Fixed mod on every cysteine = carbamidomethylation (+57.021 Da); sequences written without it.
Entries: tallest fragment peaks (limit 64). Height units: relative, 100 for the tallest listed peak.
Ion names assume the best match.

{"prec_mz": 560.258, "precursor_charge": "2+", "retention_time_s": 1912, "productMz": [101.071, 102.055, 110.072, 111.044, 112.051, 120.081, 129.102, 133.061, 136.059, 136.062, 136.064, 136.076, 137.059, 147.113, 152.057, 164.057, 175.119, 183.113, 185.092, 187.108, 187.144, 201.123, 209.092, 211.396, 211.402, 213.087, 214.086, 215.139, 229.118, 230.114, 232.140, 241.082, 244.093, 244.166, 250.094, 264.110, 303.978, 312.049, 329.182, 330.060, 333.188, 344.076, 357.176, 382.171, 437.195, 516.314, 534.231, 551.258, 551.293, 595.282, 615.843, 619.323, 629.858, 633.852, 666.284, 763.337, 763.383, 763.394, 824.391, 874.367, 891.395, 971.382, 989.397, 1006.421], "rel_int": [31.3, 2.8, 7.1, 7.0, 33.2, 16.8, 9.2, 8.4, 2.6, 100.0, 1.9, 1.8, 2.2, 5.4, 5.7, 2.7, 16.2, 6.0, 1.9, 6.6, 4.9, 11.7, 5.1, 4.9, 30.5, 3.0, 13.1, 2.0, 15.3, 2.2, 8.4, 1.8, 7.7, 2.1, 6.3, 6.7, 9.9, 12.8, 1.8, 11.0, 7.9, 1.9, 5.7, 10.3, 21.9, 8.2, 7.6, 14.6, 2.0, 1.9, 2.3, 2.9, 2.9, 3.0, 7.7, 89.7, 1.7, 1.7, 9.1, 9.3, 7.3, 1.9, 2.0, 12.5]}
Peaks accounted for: 763.337 -> y6 | 101.071 -> imm. Q | 175.119 -> y1 | 229.118 -> b2 | 551.258 -> y4 | 1006.421 -> y8 | 201.123 -> a2 | 382.171 -> y6^2 | 874.367 -> y7-NH3 | 232.140 -> y2 | 333.188 -> y3 | 666.284 -> y5 | 534.231 -> y4-NH3 | 891.395 -> y7 | 357.176 -> b3 | 989.397 -> y8-NH3 | 329.182 -> a3
Top candidate: LDQPDW(+31.99)TGR
Estimated probability: 90%
Mods: dioxidation on W6 | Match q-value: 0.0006 | Precursor neutral mass: 1118.501 Da | Order taken from the database: none

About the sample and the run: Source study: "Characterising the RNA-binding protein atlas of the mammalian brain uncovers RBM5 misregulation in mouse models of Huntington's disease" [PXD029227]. This sample is of Mus musculus origin. Experimental condition: material: brain hemisphere dissociated cells; genotype: wild type (R6/2 littermate); treatment: not cross-linked; extract: oligo(dT) pull-down of RNA-bound peptides; method: Q Exactive HF, C18 nanoLC, DDA. The digesting enzyme was trypsin. Which fragmentation method? HCD.